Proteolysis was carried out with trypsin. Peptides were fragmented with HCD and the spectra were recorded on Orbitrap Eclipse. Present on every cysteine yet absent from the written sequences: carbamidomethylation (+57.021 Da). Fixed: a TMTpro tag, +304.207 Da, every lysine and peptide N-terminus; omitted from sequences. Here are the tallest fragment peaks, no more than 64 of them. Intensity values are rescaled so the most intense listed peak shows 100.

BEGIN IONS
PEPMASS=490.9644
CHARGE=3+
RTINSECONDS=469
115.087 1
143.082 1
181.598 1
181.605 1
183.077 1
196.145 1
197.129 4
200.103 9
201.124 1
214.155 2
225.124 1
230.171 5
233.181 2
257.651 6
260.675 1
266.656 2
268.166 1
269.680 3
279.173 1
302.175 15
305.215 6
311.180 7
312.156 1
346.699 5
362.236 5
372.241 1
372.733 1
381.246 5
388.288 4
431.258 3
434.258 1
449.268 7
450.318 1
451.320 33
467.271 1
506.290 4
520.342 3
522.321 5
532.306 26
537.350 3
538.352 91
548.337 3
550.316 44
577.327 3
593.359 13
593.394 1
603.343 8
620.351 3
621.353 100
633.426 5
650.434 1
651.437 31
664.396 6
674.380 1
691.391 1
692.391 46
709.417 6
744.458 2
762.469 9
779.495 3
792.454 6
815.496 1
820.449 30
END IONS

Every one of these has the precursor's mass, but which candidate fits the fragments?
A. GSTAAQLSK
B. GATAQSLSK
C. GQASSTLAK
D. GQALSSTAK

A, i.e. GSTAAQLSK. The matched b and y ions number 11 for A, 6 for B, 2 for C and 2 for D.

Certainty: 0.99
Peak assignments: 451.320: y1, 538.352: y2, 269.680: y2^2, 651.437: y3, 779.495: y4, 362.236: b1, 449.268: b2, 550.316: b3, 621.353: b4, 692.391: b5, 820.449: b6, 520.342: y2-H2O, 260.675: y2-H2O^2, 633.426: y3-H2O, 762.469: y4-NH3, 381.246: y4-H2O^2, 431.258: b2-H2O, 532.306: b3-H2O, 603.343: b4-H2O, 674.380: b5-H2O, 522.321: a3, 593.359: a4, 664.396: a5, 792.454: a6, 115.087: internal AA-CO, 143.082: internal AA, 200.103: internal AQ, 201.124: internal LS, 305.215: cleaved tag